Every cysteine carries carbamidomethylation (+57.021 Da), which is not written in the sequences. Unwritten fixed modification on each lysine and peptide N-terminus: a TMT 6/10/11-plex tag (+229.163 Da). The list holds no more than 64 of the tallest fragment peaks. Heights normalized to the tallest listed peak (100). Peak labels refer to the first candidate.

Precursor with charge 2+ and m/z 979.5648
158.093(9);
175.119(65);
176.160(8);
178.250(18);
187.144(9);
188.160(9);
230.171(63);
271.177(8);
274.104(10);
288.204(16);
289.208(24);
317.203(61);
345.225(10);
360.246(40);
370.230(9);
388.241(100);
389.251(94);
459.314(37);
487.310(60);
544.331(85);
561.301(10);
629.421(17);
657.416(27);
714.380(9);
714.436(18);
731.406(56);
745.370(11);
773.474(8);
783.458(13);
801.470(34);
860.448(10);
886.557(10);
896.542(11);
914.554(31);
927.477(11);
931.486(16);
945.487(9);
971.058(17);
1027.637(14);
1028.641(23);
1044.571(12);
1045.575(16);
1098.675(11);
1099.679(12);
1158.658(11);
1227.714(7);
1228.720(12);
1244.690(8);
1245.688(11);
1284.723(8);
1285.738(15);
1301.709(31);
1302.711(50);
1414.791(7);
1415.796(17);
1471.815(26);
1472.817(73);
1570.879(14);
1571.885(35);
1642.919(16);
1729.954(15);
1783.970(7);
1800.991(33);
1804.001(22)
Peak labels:
* 175.119 = y1 +R
* 288.204 = y2 +L
* 389.251 = y3 +T
* 561.301 = y5 +GD
* 731.406 = y7 +GI
* 860.448 = y8 +E
* 931.486 = y9 +A
* 1044.571 = y10 +L
* 1244.690 = y12 +SL
* 1301.709 = y13 +G
* 1414.791 = y14 +I
* 1471.815 = y15 +G
* 1570.879 = y16 +V
* 317.203 = b1 +S
* 388.241 = b2 +A
* 487.310 = b3 +V
* 544.331 = b4 +G
* 657.416 = b5 +I
* 714.436 = b6 +G
* 801.470 = b7 +S
* 914.554 = b8 +L
* 1027.637 = b9 +L
* 1098.675 = b10 +A
* 1227.714 = b11 +E
* 158.093 = y1-NH3
* 271.177 = y2-NH3
* 714.380 = y7-NH3
* 370.230 = b2-H2O
* 783.458 = b7-H2O
* 896.542 = b8-H2O
* 289.208 = a1
* 360.246 = a2
* 459.314 = a3
* 629.421 = a5
* 773.474 = a7
* 886.557 = a8
* 971.058 = prec-NH3++
* 274.104 = GDT internal
* 230.171 = tag ion
* 1099.679 = b10 M+1
* 1245.688 = y12 M+1
Interpretation: SAVGIGSLLAEGIGDTLR
Estimated confidence: 99%
PTMs: only the fixed ones | Chemical formula: C82[13C]4H149N22[15N]O28 | Error: +5.3 ppm | Matched intensity: 72% | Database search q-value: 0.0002 | Taxon: Desulfitobacterium hafniense | Precursor neutral mass: 1957.115 Da | Order taken from the database: G12-I13, G14-D15

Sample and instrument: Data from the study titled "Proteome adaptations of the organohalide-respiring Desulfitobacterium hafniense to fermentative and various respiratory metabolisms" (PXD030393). The specimen is from Desulfitobacterium hafniense DCB-2. Conditions of this sample: strain: DCB-2; material: cells; extract: OFF-Gel peptide fraction; fraction: 02. The digesting enzyme was trypsin. Peptides were fragmented with HCD and the spectra were recorded on Orbitrap Fusion Lumos.